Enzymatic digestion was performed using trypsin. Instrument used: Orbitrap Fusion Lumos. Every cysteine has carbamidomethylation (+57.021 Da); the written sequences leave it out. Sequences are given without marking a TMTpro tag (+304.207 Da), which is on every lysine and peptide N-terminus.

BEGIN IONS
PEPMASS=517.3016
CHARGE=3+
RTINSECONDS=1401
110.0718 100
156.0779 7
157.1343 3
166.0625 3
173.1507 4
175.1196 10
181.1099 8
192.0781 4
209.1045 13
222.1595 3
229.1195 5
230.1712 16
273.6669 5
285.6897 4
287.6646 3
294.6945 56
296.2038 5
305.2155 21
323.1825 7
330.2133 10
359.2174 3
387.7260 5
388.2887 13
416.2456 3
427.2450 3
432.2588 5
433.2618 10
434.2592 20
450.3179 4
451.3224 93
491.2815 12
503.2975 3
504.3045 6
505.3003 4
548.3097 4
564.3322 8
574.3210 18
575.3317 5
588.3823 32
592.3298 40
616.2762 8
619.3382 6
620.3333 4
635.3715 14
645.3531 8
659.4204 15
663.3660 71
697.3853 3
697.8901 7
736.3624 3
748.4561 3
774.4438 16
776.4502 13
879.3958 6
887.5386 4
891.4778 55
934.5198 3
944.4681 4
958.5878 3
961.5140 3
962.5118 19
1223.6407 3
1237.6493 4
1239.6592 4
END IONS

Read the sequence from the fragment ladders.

For precursor m/z 517.3016 and charge 3+: neutral mass 1548.883 Da.

Reading from the C-terminal end, the y series starts at water plus a proton (19.018):
y1 451.3224: +432.3046 = K(+304.21)
y2 588.3823: +137.0599 = H
y3 659.4204: +71.0381 = A
y4 774.4438: +115.0234 = D
y5 887.5386: +113.0948 = L/I
Between the last y ion and the whole peptide (MH+): 662.35 = a gap of unknown composition

b ions: N-terminus first, starting mass one proton (1.007):
b1 434.2592: +433.2519 = E with the terminal +304.21
b2 491.2815: +57.0223 = G
b3 592.3298: +101.0483 = T
b4 663.3660: +71.0362 = A
b5 776.4502: +113.0842 = L/I
b6 891.4778: +115.0276 = D
b7 962.5118: +71.0340 = A
(MH+ - H2O) less the final b ion: 569.37 = a gap consistent with H + K(+304.21)

Match: EGTALDAHK, calculated mass 1548.876 Da. The ladders do not distinguish L from I.

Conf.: firm
Peak assignments:
| m/z | ion |
|---|---|
| 110.0718 | imm H |
| 181.1099 | internal AH-CO |
| 209.1045 | internal AH |
| 229.1195 | internal LD |
| 294.6945 | y2++ |
| 305.2155 | tag ion |
| 330.2133 | y3++ |
| 387.7260 | y4++ |
| 434.2592 | b1 |
| 451.3224 | y1 |
| 491.2815 | b2 |
| 564.3322 | a3 |
| 574.3210 | b3-H2O |
| 588.3823 | y2 |
| 592.3298 | b3 |
| 635.3715 | a4 |
| 645.3531 | b4-H2O |
| 659.4204 | y3 |
| 663.3660 | b4 |
| 748.4561 | a5 |
| 774.4438 | y4 |
| 776.4502 | b5 |
| 887.5386 | y5 |
| 891.4778 | b6 |
| 934.5198 | a7 |
| 962.5118 | b7 |